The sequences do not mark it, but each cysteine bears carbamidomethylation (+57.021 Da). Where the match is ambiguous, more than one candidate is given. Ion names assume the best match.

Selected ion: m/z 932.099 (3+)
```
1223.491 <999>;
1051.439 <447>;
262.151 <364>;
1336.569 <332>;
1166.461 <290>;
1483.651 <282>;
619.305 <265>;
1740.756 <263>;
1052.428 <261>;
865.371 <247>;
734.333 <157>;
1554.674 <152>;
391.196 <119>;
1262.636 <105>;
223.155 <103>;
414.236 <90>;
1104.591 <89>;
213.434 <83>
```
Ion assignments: y2 = 262.15 | y3 = 391.20 | y5 = 619.31 | y6 = 734.33 | y7 = 865.37 | y9 = 1051.44 | y10 = 1166.46 | y11 = 1223.49 | y12 = 1336.57 | y13 = 1483.65 | y14 = 1554.67 | y15 = 1740.76 | b4 = 414.24
Best candidate: GIKDTSQSHVWAFLGDGEMDEVESR picked at isotope +1 (prob. 0.90)
Modifications: none; Chemical formula: C119H181N33O43S

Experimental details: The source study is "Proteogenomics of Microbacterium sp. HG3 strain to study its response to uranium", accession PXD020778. The sample material stems from Microbacterium sp. Conditions of this sample: strain: HG3. Peptides were generated by digestion with trypsin. Note that the instrument was Q Exactive HF.